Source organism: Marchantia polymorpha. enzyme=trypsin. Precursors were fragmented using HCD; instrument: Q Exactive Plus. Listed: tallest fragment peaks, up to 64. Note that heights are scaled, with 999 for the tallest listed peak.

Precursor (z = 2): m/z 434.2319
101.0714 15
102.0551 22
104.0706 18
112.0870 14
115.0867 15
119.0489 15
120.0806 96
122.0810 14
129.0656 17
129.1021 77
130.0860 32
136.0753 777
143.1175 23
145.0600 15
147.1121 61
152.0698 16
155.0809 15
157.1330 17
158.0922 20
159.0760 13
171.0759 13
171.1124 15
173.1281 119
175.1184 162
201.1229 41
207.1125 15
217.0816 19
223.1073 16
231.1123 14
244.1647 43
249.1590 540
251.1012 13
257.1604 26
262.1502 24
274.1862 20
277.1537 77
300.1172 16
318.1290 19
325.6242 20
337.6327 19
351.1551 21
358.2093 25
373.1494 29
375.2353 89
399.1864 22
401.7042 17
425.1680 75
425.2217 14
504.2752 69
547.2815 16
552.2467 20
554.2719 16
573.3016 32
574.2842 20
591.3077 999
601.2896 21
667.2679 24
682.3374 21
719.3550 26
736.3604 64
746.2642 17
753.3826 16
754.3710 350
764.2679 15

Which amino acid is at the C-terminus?
Arginine, symbol R.

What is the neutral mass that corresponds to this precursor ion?
Neutral mass: 866.449 Da; formula: (m/z − 1.00728) × 2.

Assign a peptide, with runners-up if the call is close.
* LYSETVR (0.99)

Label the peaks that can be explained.
175.1184 (y1+ +R), 274.1862 (y2+ +V), 375.2353 (y3+ +T), 504.2752 (y4+ +E), 591.3077 (y5+ +S), 754.3710 (y6+ +Y), 277.1537 (b2+ +LY), 158.0922 (y1-NH3+), 257.1604 (y2-NH3+), 358.2093 (y3-NH3+), 573.3016 (y5-H2O+), 574.2842 (y5-NH3+), 736.3604 (y6-H2O+), 249.1590 (a2+), 425.2217 (prec-H2O++), 173.1281 (int(TV-CO)), 201.1229 (int(TV)), 217.0816 (int(SE)), 223.1073 (int(YS-CO)), 251.1012 (int(YS)), 300.1172 (int(SET-H2O)), 318.1290 (int(SET)), 102.0551 (immonium E), 112.0870 (immonium R-NH3), 136.0753 (immonium Y)